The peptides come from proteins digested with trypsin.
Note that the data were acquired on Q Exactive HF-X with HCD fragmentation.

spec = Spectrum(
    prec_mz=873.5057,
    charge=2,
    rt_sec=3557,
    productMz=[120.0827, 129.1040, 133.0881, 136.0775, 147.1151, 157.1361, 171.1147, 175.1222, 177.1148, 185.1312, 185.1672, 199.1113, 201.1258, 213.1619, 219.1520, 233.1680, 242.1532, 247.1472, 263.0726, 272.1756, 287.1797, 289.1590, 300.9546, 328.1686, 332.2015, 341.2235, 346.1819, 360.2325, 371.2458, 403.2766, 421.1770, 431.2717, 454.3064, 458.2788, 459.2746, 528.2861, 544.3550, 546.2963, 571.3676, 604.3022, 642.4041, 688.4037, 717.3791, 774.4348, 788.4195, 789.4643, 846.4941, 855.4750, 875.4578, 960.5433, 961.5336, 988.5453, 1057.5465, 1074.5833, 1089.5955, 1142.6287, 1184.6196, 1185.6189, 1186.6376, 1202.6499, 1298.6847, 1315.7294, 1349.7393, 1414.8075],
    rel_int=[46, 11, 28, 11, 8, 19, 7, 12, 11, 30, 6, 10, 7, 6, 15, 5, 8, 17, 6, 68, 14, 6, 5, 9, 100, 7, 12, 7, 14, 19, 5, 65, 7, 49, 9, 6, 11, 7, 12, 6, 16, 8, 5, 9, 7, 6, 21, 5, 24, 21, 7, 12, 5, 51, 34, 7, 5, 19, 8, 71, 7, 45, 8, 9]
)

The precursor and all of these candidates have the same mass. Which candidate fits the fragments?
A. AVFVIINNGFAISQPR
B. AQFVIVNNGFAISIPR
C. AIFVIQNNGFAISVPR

C
Matched fragment ions of the b and y series: 4 for A, 2 for B and 17 for C.

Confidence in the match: 99%
Peak assignments:
| m/z | ion |
|---|---|
| 120.0827 | F immonium |
| 157.1361 | a2+ |
| 175.1222 | y1+ |
| 185.1312 | b2+ |
| 185.1672 | internal VI-CO |
| 201.1258 | internal IS |
| 213.1619 | internal VI |
| 219.1520 | internal FV-CO |
| 242.1532 | internal IQ |
| 247.1472 | internal FV |
| 272.1756 | y2+ |
| 332.2015 | b3+ |
| 341.2235 | internal VIQ |
| 360.2325 | internal IFV |
| 371.2458 | y3+ |
| 403.2766 | a4+ |
| 431.2717 | b4+ |
| 458.2788 | y4+ |
| 544.3550 | b5+ |
| 571.3676 | y5+ |
| 642.4041 | y6+ |
| 789.4643 | y7+ |
| 846.4941 | y8+ |
| 960.5433 | y9+ |
| 1057.5465 | y10-NH3+ |
| 1074.5833 | y10+ |
| 1184.6196 | y11-H2O+ |
| 1185.6189 | y11-NH3+ |
| 1202.6499 | y11+ |
| 1315.7294 | y12+ |
| 1414.8075 | y13+ |